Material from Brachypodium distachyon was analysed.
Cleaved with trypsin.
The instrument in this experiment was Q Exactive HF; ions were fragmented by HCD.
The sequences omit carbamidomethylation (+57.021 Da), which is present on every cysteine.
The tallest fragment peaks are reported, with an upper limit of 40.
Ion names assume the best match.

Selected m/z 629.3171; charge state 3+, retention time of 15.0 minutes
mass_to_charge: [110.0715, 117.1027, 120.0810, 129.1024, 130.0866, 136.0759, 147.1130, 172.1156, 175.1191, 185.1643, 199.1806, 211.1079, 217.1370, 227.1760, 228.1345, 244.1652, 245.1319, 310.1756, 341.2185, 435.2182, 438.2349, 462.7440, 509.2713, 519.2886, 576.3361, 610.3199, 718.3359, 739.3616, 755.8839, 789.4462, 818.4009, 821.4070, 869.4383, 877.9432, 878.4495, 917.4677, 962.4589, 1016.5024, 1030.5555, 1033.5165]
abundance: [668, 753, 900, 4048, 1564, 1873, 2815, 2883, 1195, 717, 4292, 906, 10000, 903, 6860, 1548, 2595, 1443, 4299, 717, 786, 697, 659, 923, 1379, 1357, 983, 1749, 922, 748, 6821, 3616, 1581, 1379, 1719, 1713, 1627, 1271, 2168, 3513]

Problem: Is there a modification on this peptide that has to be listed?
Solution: No modifications to list.

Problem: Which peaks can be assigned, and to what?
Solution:
y1	147.11
y2	310.18
y4	438.23
y5	509.27
y6	610.32
y7	739.36
y9^2	462.74
y14^2	755.88
y15^2	821.41
y16^2	877.94
b2	245.13
b8	962.46
y1-H2O	129.10
y1-NH3	130.09
y4-NH3^2	211.11
y16-NH3^2	869.44
a2	217.14
int MFR	435.22
imm. F	120.08
imm. Y	136.08
y16^2 isotope	878.45

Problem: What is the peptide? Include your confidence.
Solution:
  MLMFRPADGKETAGAYK (confidence 99%)

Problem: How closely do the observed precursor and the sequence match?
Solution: The deviation from the calculated m/z of 629.3148 is +3.6 ppm.

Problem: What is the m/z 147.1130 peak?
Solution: The ion observed at m/z 147.1130 is y1. It represents the last residue (K), charge 1+.